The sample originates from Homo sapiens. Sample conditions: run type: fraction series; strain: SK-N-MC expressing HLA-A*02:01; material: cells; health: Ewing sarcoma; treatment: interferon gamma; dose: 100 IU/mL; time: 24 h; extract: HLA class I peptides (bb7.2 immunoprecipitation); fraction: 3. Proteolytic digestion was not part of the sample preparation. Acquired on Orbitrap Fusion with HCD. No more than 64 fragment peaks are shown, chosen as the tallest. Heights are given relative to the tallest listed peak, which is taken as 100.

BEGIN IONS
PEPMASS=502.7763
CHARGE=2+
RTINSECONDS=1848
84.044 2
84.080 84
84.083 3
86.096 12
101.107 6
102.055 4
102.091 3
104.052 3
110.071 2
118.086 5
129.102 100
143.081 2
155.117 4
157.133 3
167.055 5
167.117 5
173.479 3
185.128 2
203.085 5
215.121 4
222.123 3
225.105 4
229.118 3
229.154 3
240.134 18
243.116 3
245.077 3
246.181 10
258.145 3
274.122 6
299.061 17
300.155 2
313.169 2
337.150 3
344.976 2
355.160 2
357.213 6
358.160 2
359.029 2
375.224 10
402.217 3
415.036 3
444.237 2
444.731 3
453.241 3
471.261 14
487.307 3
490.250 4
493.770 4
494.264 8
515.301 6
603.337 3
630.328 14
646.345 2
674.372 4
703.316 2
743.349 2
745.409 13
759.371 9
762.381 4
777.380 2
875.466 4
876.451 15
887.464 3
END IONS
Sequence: KMAAIDEKV [0.99]
Formula: C43H77N11O14S
Share of listed intensity explained: 51%
Protein match: Tetratricopeptide repeat protein 28 (TTC28, Q96AY4)
Protein positions: 2346-2354
Stretches of unproven order: none
Interpreted peaks: 84.04 (immonium E-H2O), 84.08 (immonium K-NH3), 86.10 (immonium L/I), 101.11 (a1), 102.06 (immonium E), 104.05 (immonium M), 118.09 (y1), 229.15 (y2-NH3), 243.12 (b2-NH3), 246.18 (y2), 274.12 (int. MAA), 300.16 (int. AID), 313.17 (b3-H2O), 357.21 (y3-H2O), 358.16 (int. IDE), 375.22 (y3), 402.22 (b4), 444.24 (b8^2), 487.31 (a5), 490.25 (y4), 493.77 (p-H2O^2), 494.26 (p-NH3^2), 515.30 (b5), 603.34 (y5), 630.33 (b6), 674.37 (y6), 745.41 (y7), 759.37 (b7), 876.45 (y8), 887.46 (b8)